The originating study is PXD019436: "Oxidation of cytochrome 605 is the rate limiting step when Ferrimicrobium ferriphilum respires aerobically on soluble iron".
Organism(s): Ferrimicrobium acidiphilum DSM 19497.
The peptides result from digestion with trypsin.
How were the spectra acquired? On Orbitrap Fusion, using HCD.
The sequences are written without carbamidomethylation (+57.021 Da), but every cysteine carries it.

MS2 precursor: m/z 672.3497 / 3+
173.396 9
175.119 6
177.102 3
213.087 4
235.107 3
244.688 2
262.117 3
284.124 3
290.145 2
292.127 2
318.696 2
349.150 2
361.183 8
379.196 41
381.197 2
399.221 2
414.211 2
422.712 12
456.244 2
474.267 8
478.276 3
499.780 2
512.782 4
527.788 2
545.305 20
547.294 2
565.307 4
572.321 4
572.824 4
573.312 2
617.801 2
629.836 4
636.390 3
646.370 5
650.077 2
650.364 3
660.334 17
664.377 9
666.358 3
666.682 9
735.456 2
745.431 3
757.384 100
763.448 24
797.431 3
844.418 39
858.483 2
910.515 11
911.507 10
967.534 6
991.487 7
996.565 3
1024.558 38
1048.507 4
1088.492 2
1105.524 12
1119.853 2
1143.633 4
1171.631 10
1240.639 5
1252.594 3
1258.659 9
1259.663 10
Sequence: IGAVHSVVFGGFSPDALADR [0.99]
Chemical formula: C91H139N25O27 | Calculated monoisotopic mass: 2014.0272 Da | Bond coverage: 15 of 19 | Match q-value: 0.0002 | From protein: Acetate--CoA ligase (acsA2, A0A0D8FRT3) | Protein positions: 158-177 | Residues whose order the peaks leave open: I1-H5
Assigned peaks:
ion	m/z
y1	175.119
PD internal	213.087
FS internal	235.107
FGG internal	262.117
PDA internal	284.124
y2	290.145
GFS internal	292.127
GGFS internal	349.150
y3	361.183
y7^2	379.196
y8^2	422.712
y4	474.267
b5	478.276
b11^2	512.782
y5	545.305
b6-H2O	547.294
b6	565.307
y12-H2O^2	617.801
b13^2	629.836
b7-H2O	646.370
y6	660.334
b7	664.377
a8	735.456
b8-H2O	745.431
y7	757.384
b8	763.448
y8	844.418
b9	910.515
b10	967.534
y9	991.487
a11	996.565
b11	1024.558
y10	1048.507
y11-NH3	1088.492
y11	1105.524
a12	1143.633
b12	1171.631
b13-H2O	1240.639
y12	1252.594
b13	1258.659
b13+i	1259.663